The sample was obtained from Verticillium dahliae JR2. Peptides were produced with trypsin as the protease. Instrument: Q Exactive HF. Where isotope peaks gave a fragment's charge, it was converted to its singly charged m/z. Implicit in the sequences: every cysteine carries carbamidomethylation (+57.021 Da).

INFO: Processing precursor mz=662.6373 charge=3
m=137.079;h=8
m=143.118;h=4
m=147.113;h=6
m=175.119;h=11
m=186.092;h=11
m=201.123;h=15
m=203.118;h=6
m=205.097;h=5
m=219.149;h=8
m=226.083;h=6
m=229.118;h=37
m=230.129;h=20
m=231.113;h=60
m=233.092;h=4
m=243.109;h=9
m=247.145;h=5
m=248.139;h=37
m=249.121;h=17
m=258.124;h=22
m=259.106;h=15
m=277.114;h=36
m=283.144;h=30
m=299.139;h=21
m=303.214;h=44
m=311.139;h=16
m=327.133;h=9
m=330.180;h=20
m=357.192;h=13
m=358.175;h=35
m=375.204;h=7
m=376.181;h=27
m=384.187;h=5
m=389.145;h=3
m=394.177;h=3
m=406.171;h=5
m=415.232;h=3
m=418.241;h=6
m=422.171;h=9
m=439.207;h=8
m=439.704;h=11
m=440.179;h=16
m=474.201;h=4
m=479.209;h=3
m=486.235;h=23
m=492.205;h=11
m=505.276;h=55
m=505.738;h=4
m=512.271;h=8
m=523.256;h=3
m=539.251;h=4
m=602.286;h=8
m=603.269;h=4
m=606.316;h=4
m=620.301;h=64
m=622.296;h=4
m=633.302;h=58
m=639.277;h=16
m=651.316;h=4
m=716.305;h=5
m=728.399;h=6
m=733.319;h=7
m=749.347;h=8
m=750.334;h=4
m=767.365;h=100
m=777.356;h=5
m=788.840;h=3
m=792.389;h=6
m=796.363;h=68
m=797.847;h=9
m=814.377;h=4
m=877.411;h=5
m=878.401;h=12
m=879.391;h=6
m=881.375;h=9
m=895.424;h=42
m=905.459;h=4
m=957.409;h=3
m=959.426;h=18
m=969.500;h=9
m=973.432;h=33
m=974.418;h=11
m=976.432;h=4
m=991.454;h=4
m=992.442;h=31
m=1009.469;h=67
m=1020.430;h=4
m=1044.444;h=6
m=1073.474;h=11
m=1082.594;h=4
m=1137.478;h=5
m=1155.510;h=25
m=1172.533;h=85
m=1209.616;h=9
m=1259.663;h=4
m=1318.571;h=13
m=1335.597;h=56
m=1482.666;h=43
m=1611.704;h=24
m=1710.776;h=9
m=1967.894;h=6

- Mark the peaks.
  y6 at 767.37 | y9 at 1172.53 | b6-H2O at 796.36 | y8 at 1009.47 | y5 at 620.30 | b5-H2O at 633.30 | y10 at 1335.60 | y4 at 505.28 | y2 at 303.21 | y11 at 1482.67 | y7 at 895.42 | a2 at 248.14 | int(VE) at 229.12 | b3-NH3 at 358.18 | y8-NH3 at 992.44 | int(FY-CO) at 283.14 | y9-NH3 at 1155.51 | y12 at 1611.70 | b4-H2O at 486.24 | b2-H2O at 258.12 | int(YY-CO) at 299.14 | b7-H2O at 959.43 | int(FY) at 311.14 | int(EFY) at 440.18 | int(VE-CO) at 201.12 | b2-NH3 at 259.11 | b3-H2O at 357.19 | y10-NH3 at 1318.57 | y7-NH3 at 878.40 | b8-H2O at 1073.47 | y7-NH3++ at 439.70 | int(NQ) at 243.11 | y13 at 1710.78 | y12-NH3++ at 797.85 | int(YY) at 327.13 | int(EFY-H2O) at 422.17 | int(FV-CO) at 219.15 | y7-H2O++ at 439.21 | y5-H2O at 602.29 | b3 at 375.20 | y11-NH3++ at 733.32 | y1 at 147.11 | y3 at 418.24 | y7-H2O at 877.41 | int(YNQ) at 406.17 | int(FV) at 247.15 | y6++ at 384.19 | y6-NH3 at 750.33 | b6 at 814.38 | b5 at 651.32 | int(FYY) at 474.20 | y8-H2O at 991.45 | y5-NH3 at 603.27 | int(VEFY) at 539.25 | int(FVEF) at 523.26

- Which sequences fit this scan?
  1. QFVEFYYNQFDSDRK	near certain

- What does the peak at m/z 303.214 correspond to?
  Assignment for m/z 303.214: y2, i.e. the last 2 residues (RK), charge 1+.

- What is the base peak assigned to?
  The ion observed at m/z 767.365 is y6. It represents the last 6 residues (FDSDRK), charge 1+.

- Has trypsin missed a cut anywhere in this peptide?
  1 in total, after R14.